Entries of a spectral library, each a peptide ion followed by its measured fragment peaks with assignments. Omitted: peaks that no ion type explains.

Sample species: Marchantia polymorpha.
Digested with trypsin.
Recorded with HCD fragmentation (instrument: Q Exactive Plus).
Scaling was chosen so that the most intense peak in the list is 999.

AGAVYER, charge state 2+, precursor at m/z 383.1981
101.071 208 a2
129.066 476 b2
136.075 66 imm. Y
143.118 256 int(AV-CO)
158.092 20 y1-NH3
171.112 76 int(AV)
175.119 351 y1
200.103 368 b3
228.134 35 int(GAV)
235.143 26 int(VY-CO)
263.139 20 int(VY)
271.176 73 a4
283.650 57 y4^2
287.135 51 y2-NH3
293.112 54 int(YE)
299.169 24 b4
304.161 105 y2
450.197 80 y3-NH3
467.224 999 y3
549.267 14 y4-NH3
566.292 501 y4
637.329 349 y5
677.328 18 y6-NH3
694.351 571 y6
Confidence: near certain

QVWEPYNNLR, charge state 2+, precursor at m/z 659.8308
101.071 131 a1
102.055 31 imm. E
136.075 93 imm. Y
158.092 52 y1-NH3
159.091 345 imm. W
175.119 248 y1
200.139 468 a2
210.123 182 b2-H2O
211.106 53 b2-NH3
228.134 329 b2
316.128 107 int(WE)
388.706 191 y6^2
396.202 47 b3-H2O
397.185 166 b3-NH3
414.211 33 b3
516.289 68 y4
525.246 66 b4-H2O
650.822 198 precursor-H2O^2
679.353 81 y5
759.374 82 y6-NH3
776.403 999 y6
905.447 247 y7
1091.527 617 y8
Confidence: near certain

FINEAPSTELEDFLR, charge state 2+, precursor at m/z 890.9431
102.055 23 imm. E
120.081 194 imm. F
175.118 79 y1
185.091 22 int(PS)
215.138 37 int(EL-CO)
216.098 32 int(NE-CO)
226.082 40 int(NE-H2O)
228.133 40 int(IN)
233.164 196 a2
243.132 56 int(EL)
244.092 172 int(NE)
261.159 94 b2
297.119 64 int(NEA-H2O)
315.128 235 int(NEA)
357.176 39 int(INE)
375.201 97 b3
428.210 22 int(INEA)
435.270 72 y3
476.248 27 a4
504.244 71 b4
547.285 30 a5
550.294 31 y4
575.278 42 b5
603.800 51 y10^2
639.315 26 y11^2
792.418 41 y6
921.454 23 y7
1022.500 34 y8
1109.533 34 y9
1188.561 29 y10-H2O
1206.596 999 y10
1277.633 160 y11
1406.669 59 y12
1520.708 87 y13
Confidence: near certain